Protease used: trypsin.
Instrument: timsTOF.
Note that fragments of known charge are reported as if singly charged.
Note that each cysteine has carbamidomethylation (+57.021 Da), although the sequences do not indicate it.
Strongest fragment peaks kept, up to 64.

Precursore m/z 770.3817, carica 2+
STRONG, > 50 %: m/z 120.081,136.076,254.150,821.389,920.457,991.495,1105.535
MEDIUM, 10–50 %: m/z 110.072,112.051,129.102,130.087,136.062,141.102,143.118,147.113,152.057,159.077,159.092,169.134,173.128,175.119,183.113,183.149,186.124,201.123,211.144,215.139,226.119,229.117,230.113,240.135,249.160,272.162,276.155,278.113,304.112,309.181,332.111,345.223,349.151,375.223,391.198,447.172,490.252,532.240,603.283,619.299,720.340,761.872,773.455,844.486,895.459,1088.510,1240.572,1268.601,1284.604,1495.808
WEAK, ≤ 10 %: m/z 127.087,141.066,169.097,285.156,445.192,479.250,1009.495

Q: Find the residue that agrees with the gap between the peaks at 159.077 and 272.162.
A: The spacing of 113.085 matches leucine or isoleucine (L/I), whose residue mass is 113.084.

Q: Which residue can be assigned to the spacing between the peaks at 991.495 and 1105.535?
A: The step is 114.040; asparagine (N) has residue mass 114.043 and matches it.

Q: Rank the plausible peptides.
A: ASLYNAVTTEDVEK
How sure: firm
Lower-ranked matches: none close

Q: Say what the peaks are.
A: 129.102 = y1-H2O, 130.087 = y1-NH3, 136.076 = Imm-Y, 141.066 = b2-H2O, 147.113 = y1, 159.077 = b2, 173.128 = internal SL-CO, 183.113 = internal SL-H2O, 201.123 = internal SL, 229.117 = internal VE, 254.150 = b3-H2O, 272.162 = b3, 276.155 = y2, 278.113 = internal YN, 285.156 = internal NAV, 349.151 = internal YNA, 375.223 = y3, 391.198 = internal LYN, 445.192 = internal TEDV, 447.172 = internal TTED, 490.252 = y4, 532.240 = b5-NH3, 603.283 = b6-NH3, 619.299 = y5, 720.340 = y6, 761.872 = prec-NH3^2, 821.389 = y7, 920.457 = y8, 991.495 = y9, 1088.510 = y10-NH3, 1105.535 = y10, 1268.601 = y11